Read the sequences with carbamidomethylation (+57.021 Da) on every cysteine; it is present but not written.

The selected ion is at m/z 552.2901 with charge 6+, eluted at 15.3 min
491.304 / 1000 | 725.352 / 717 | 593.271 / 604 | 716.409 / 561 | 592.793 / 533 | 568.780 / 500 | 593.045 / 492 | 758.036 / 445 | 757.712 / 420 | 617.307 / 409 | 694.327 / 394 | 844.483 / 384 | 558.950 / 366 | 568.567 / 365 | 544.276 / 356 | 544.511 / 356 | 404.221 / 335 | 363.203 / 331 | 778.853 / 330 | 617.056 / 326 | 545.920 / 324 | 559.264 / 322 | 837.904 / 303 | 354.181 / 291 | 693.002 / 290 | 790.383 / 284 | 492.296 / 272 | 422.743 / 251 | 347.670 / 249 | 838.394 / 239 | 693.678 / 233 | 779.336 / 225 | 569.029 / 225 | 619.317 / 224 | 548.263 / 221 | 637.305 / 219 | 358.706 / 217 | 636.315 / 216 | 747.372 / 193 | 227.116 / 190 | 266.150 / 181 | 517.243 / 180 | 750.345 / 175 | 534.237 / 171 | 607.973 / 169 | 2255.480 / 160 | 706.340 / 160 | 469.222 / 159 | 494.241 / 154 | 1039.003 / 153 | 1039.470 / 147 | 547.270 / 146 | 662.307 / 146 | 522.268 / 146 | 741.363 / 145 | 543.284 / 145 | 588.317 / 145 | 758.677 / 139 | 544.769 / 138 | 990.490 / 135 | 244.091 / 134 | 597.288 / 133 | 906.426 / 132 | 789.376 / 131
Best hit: KPPPAPQQPPPPPAPHPQQHPQQHPQNQAH, very likely
Chemical formula: C148H218N48O40
Monoisotopic mass: 3307.6500 Da
Precursor mass error: +14.2 ppm
Bonds covered: 15 of 29
Protein: Cytoskeleton-associated protein 4 (CKAP4, Q07065)
Protein positions: 35-64
Protein's organism: Homo sapiens
Order taken from the database: K1-A5, P6-Q7, A14-P15, Q19-H20, P21-H24, N27-Q28, A29-H30
Identified fragments: y2 227.116 | PPA internal 266.150 | y6^2+ 347.670 | PQQ internal 354.181 | b7^2+ 358.706 | PPPA internal 363.203 | b8^2+ 422.743 | y4 469.222 | b5 491.304 | PPPAPQ internal 588.317 | y10^2+ 592.793 | y5 597.288 | y18^3+ 693.002 | y6 694.327 | b7 716.409 | y12^2+ 725.352 | y20^3+ 757.712 | y13^2+ 789.376 | y14^2+ 837.904 | b8 844.483 | y15^2+ 906.426 | y17^2+ 990.490 | y18^2+ 1039.003

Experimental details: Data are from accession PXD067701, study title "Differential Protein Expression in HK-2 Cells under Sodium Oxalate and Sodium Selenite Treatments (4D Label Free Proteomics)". The sample was obtained from Homo sapiens. The digestion used trypsin. Mass spectrometer: Q Exactive. Fragmentation method: HCD.